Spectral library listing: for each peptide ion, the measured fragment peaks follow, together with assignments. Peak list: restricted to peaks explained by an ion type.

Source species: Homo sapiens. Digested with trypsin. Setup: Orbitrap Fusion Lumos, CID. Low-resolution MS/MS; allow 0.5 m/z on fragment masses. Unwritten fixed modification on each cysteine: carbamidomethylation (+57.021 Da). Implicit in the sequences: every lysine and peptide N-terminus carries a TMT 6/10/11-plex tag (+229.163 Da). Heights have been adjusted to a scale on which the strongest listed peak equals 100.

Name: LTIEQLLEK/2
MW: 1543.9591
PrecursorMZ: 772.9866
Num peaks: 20
315.3 19 a1+
343.2 46 b1+
376.3 68 y1+
444.2 46 b2+
505.3 61 y2+
529.3 13 a3+
539.3 15 b3-H2O+
557.3 41 b3+
618.3 76 y3+
686.4 83 b4+
687.4 17 b4+ iso1
731.5 55 y4+
764.2 100 p-H2O++
814.5 62 b5+
841.6 11 y5-H2O+
859.6 63 y5+
970.6 11 y6-H2O+
1169.8 69 b8+
1202.7 84 y8+
1203.7 30 y8+ iso1
Confidence in the match: 0.99